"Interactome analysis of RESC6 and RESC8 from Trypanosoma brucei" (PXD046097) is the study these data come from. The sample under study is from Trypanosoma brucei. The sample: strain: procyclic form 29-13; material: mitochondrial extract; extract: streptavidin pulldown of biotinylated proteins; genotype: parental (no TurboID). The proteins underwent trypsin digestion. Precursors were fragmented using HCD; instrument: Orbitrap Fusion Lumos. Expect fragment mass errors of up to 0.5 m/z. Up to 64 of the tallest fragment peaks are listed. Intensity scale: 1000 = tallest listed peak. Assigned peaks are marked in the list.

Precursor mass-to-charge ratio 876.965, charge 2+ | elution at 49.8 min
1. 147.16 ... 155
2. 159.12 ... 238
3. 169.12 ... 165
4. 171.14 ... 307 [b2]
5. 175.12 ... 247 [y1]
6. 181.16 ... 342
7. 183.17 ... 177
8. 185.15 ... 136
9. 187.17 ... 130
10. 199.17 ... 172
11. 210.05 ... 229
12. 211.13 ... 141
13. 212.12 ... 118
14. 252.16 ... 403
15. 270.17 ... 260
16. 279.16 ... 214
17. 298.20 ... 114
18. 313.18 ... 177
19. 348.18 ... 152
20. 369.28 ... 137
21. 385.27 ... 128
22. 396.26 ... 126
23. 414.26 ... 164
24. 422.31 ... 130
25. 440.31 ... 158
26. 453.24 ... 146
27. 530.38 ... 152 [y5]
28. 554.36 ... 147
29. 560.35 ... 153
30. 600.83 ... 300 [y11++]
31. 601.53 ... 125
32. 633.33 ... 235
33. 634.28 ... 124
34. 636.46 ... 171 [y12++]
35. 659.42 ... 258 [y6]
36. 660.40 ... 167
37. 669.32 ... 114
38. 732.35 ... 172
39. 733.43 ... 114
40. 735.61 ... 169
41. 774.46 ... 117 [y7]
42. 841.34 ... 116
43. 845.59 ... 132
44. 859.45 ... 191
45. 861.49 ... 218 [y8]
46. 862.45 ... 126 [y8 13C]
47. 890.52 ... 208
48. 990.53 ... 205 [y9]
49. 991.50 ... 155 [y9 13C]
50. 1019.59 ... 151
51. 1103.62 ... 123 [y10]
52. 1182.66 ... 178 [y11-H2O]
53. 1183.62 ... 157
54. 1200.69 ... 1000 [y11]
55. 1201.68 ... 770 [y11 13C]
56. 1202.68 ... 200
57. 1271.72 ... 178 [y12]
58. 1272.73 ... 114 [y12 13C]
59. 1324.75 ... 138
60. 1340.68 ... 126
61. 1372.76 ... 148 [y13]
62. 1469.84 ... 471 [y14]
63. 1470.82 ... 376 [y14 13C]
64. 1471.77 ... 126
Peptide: VAIPTAPLESDEINGAR
How sure: 99%
Alternative assignments: -
Mods: none | Theoretical neutral mass: 1751.9054 Da | Explained intensity: 43% | Backbone bonds with an ion: 12 of 16 | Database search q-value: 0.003 | Species: Trypanosoma brucei | Stretches of unproven order: V1-A2, I13-A16